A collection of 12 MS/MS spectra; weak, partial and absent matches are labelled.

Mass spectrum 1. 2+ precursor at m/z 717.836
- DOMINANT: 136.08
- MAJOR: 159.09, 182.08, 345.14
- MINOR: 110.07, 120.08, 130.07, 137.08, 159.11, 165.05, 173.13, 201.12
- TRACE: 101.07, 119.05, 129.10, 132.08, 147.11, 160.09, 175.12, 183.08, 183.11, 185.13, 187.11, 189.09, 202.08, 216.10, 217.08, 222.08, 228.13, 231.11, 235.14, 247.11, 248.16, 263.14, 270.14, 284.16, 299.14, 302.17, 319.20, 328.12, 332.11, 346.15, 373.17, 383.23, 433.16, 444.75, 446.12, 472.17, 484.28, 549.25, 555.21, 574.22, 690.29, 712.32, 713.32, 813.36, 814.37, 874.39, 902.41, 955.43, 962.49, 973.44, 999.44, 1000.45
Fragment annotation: no ion series assigned
ID: no reliable match
Measured neutral mass: 1433.657 Da

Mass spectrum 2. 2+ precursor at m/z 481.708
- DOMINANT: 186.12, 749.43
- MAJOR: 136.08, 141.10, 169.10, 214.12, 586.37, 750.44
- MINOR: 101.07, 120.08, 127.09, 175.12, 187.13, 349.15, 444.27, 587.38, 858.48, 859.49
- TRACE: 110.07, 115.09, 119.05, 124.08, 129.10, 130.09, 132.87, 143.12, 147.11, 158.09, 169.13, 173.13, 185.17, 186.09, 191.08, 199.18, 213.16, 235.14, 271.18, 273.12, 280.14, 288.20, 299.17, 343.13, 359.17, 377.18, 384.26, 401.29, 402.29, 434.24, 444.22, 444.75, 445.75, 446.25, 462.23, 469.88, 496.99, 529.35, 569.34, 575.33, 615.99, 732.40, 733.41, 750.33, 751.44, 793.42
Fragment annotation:
175.12,y1
288.20,y2
401.29,y3
749.43,y5
158.09,y1-NH3
271.18,y2-NH3
384.26,y3-NH3
732.40,y5-NH3
462.23,b4-H3PO4
733.41,y5-NH3 M+1
750.33,y5 M+1
ID: NPS(ph)T(ph)LLR selected as M+2 (confidence 98%)
Mods: phosphorylation on S3 and phosphorylation on T4
Formula: C34H63N11O17P2
Measured neutral mass: 961.401 Da (M+2 peak)

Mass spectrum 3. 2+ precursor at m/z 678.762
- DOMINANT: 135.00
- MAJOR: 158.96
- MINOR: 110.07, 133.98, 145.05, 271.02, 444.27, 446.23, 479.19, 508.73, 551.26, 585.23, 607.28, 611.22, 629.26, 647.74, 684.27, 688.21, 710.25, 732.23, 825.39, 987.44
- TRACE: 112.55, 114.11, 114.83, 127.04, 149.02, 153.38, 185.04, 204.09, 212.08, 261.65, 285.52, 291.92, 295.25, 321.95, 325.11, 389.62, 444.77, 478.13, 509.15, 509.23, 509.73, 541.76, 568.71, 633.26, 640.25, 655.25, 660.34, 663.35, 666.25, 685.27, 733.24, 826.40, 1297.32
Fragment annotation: no ion series assigned
ID: unassigned
Measured neutral mass: 1355.509 Da

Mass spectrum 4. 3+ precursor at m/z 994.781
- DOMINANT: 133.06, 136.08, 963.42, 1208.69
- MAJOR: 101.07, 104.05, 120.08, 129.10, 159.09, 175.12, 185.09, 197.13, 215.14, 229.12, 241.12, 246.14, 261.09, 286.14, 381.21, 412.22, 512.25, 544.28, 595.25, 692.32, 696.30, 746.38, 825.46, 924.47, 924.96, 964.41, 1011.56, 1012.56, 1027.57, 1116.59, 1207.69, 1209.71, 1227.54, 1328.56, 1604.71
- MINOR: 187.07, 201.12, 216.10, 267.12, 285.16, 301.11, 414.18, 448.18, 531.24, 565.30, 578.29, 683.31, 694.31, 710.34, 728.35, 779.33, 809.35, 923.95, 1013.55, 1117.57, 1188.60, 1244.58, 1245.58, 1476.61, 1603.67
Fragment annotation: no ion series assigned
ID: no confident match
Measured neutral mass: 2981.321 Da

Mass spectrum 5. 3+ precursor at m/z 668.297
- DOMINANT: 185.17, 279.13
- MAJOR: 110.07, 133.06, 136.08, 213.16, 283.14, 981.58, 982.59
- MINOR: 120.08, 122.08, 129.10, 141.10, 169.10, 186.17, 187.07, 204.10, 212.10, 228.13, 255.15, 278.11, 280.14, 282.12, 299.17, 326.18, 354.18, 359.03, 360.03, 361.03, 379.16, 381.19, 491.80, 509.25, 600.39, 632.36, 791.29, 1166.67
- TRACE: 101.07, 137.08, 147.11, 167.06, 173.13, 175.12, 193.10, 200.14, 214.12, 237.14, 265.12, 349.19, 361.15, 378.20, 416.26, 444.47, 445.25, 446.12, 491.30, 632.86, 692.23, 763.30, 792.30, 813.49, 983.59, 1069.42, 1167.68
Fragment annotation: no ion series assigned
ID: none found
Measured neutral mass: 2001.869 Da

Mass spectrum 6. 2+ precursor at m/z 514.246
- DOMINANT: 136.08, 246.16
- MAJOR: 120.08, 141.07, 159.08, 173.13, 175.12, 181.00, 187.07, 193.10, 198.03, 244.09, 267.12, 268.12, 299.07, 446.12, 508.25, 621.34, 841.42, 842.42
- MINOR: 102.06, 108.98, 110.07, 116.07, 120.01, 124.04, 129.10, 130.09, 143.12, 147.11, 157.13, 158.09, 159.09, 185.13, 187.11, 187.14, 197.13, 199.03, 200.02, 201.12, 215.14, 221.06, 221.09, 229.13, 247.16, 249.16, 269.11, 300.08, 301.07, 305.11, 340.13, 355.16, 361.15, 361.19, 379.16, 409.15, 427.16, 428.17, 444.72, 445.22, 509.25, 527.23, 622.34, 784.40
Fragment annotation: no ion series assigned
ID: not identified
Measured neutral mass: 1026.477 Da

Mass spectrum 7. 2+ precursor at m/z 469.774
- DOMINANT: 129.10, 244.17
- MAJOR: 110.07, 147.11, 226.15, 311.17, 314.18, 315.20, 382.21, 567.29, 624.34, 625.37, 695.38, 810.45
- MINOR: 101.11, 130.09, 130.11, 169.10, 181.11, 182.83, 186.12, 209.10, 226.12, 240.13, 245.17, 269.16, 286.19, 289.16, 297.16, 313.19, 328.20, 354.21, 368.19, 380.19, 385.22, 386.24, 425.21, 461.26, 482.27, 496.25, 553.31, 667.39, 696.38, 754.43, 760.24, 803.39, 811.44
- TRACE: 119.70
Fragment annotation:
147.11,y1
328.20,y2
425.21,y3
496.25,y4
624.34,y5
695.38,y6
313.19,b3
129.10,y1-H2O
311.17,y2-NH3
696.38,y6 M+1
ID: LKAKAPT(ph)K selected as M+2 (confidence 98%)
Mods: phosphorylation on T7
Formula: C39H74N11O13P
Measured neutral mass: 937.533 Da (M+2 peak)

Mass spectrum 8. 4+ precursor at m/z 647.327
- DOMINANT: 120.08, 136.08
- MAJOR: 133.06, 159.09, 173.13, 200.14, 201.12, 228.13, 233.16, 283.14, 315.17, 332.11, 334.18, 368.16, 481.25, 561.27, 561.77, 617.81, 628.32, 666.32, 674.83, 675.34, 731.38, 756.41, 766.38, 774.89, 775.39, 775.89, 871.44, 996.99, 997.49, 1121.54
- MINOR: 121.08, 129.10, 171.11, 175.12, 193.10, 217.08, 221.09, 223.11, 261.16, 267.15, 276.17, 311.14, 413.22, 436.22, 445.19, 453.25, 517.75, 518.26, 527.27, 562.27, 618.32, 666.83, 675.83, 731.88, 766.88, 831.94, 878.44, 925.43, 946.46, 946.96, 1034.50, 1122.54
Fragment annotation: no ion series assigned
ID: unidentified
Measured neutral mass: 2585.279 Da

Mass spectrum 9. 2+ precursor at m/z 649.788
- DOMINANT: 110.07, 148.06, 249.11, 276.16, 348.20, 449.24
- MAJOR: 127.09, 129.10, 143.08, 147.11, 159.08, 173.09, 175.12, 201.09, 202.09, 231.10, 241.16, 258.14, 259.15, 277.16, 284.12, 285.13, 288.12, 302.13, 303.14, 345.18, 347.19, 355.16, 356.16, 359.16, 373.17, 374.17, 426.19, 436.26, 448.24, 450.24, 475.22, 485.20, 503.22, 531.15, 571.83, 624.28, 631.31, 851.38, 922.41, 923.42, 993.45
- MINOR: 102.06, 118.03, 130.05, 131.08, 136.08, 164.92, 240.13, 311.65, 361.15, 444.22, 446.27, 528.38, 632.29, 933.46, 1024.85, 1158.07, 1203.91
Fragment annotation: no ion series assigned
ID: no reliable match
Measured neutral mass: 1297.561 Da

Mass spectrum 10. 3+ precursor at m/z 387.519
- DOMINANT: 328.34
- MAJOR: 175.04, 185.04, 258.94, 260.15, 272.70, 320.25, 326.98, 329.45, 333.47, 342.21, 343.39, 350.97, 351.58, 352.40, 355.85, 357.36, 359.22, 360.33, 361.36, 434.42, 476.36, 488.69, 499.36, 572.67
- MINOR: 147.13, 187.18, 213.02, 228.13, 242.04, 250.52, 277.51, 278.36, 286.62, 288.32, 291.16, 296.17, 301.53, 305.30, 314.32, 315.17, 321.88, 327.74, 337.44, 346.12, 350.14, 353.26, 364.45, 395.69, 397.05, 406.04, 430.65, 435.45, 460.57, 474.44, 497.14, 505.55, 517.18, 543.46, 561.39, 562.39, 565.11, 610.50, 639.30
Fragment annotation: no ion series assigned
ID: unidentified
Measured neutral mass: 1159.535 Da

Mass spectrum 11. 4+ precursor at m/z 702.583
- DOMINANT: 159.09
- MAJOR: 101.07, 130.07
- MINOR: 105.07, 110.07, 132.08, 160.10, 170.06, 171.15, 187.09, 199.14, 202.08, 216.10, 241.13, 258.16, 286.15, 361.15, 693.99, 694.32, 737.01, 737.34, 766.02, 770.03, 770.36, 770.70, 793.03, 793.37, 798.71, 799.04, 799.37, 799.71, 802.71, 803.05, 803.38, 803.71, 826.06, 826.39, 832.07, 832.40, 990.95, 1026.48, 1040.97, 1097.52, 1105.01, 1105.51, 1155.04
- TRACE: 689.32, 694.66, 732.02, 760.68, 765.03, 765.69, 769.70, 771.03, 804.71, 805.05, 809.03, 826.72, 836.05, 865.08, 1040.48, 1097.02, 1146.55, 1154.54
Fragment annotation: no ion series assigned
ID: unidentified
Measured neutral mass: 2806.303 Da

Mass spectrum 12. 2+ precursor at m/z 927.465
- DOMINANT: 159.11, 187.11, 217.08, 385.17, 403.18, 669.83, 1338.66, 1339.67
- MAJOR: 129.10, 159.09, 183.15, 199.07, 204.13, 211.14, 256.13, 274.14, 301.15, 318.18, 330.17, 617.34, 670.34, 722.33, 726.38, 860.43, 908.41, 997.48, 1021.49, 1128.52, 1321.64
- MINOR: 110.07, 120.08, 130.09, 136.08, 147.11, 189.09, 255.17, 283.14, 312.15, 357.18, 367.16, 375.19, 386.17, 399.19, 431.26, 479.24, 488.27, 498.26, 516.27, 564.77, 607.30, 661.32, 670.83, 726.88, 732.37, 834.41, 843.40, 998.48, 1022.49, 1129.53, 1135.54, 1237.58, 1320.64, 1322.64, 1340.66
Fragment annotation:
147.11,y1
204.13,y2
385.17,y3
1338.66,y11
669.83,y11++
274.14,b3
403.18,b4
516.27,b5
129.10,y1-H2O
187.11,y2-NH3
367.16,y3-H2O
564.77,y10-H3PO4++
256.13,b3-H2O
726.38,b7-H2O
375.19,a4
488.27,a5
498.26,y4 or b5-H2O
386.17,y3 M+1
1339.67,y11 M+1
ID: GSEELIDKLKQDLT(ph)GK (confidence 99%)
Mods: phosphorylation on T14
Formula: C76H133N20O31P
Measured neutral mass: 1852.915 Da

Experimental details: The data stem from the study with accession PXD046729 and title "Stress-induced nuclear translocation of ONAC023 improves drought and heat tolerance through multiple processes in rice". The sample was taken from Oryza sativa. The study asks how the rice NAC transcription factor ONAC023 is moved into the nucleus under drought and heat stress. Anti-FLAG immunoprecipitation followed by mass spectrometry was done on seedlings of a line overexpressing FLAG-tagged ONAC023 and on wild-type seedlings, after drought or heat stress, in two repeats, to find interacting proteins. Data were collected on LTQ Orbitrap Velos. Fragment masses are of low resolution, good to about 0.5 m/z.